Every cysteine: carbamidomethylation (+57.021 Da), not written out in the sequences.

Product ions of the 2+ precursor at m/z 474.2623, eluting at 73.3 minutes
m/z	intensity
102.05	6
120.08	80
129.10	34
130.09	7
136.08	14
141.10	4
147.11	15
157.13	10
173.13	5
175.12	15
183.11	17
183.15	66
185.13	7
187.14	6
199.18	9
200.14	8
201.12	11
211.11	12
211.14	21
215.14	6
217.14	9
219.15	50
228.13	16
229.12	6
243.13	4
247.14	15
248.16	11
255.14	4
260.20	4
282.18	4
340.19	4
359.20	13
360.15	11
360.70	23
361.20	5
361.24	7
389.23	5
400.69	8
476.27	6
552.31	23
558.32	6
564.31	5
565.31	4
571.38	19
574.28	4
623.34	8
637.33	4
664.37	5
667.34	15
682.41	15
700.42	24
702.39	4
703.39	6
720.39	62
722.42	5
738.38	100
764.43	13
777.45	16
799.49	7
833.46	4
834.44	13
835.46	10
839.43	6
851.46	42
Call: INPFDLTK
ID confidence: very high
PTMs: none
Explained intensity: 32%
Bonds covered: 7 of 7
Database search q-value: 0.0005
Ions assigned:
102.05	6	unassigned
120.08	80	immonium F
129.10	34	y1-H2O
130.09	7	y1-NH3
136.08	14	unassigned
141.10	4	unassigned
147.11	15	y1
157.13	10	unassigned
173.13	5	unassigned
175.12	15	unassigned
183.11	17	unassigned
183.15	66	unassigned
185.13	7	unassigned
187.14	6	unassigned
199.18	9	unassigned
200.14	8	a2
201.12	11	unassigned
211.11	12	b2-NH3
211.14	21	unassigned
215.14	6	unassigned
217.14	9	unassigned
219.15	50	unassigned
228.13	16	b2
229.12	6	unassigned
243.13	4	unassigned
247.14	15	unassigned
248.16	11	y2
255.14	4	unassigned
260.20	4	unassigned
282.18	4	unassigned
340.19	4	unassigned
359.20	13	unassigned
360.15	11	internal-PFD
360.70	23	y6 2+
361.20	5	unassigned
361.24	7	y3
389.23	5	unassigned
400.69	8	unassigned
476.27	6	y4
552.31	23	unassigned
558.32	6	unassigned
564.31	5	unassigned
565.31	4	unassigned
571.38	19	unassigned
574.28	4	unassigned
623.34	8	y5
637.33	4	unassigned
664.37	5	unassigned
667.34	15	unassigned
682.41	15	unassigned
700.42	24	unassigned
702.39	4	y6-H2O
703.39	6	unassigned
720.39	62	y6
722.42	5	unassigned
738.38	100	unassigned
764.43	13	unassigned
777.45	16	unassigned
799.49	7	unassigned
833.46	4	unassigned
834.44	13	y7
835.46	10	unassigned
839.43	6	unassigned
851.46	42	unassigned

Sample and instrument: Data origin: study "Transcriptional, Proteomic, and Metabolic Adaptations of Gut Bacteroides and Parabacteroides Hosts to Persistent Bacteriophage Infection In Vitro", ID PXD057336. The digestion used trypsin. Recorded with HCD fragmentation (instrument: Orbitrap Exploris 480).